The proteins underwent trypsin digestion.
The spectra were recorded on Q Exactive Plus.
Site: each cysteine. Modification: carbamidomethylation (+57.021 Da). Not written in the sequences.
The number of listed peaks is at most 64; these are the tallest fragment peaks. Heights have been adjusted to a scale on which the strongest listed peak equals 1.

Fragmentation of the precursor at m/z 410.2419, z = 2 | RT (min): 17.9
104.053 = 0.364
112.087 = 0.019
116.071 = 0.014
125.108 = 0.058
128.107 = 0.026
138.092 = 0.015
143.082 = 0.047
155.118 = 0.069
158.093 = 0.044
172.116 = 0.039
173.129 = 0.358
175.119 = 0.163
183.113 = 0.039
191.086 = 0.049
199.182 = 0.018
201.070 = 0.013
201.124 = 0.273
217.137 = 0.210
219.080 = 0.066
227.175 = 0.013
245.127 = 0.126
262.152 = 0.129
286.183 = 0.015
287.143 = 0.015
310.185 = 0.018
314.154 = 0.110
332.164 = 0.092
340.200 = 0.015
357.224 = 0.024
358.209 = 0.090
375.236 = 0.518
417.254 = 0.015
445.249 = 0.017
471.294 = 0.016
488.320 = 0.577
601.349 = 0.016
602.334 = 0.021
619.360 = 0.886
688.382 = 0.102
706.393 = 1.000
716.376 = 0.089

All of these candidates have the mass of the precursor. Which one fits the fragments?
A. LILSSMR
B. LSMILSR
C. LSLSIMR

Option B.

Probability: 99%
Ion assignments: 104.053 immonium M, 112.087 immonium R-NH3, 158.093 y1-NH3, 173.129 a2, 175.119 y1, 183.113 b2-H2O, 191.086 SM-CO internal, 199.182 IL-CO internal, 201.070 SM-H2O internal, 201.124 b2, 219.080 SM internal, 227.175 IL internal, 245.127 y2-NH3, 262.152 y2, 310.185 y5++, 314.154 b3-H2O, 332.164 b3, 357.224 y3-H2O, 358.209 y3-NH3, 375.236 y3, 417.254 a4, 445.249 b4, 471.294 y4-NH3, 488.320 y4, 601.349 y5-H2O, 602.334 y5-NH3, 619.360 y5, 688.382 y6-H2O, 706.393 y6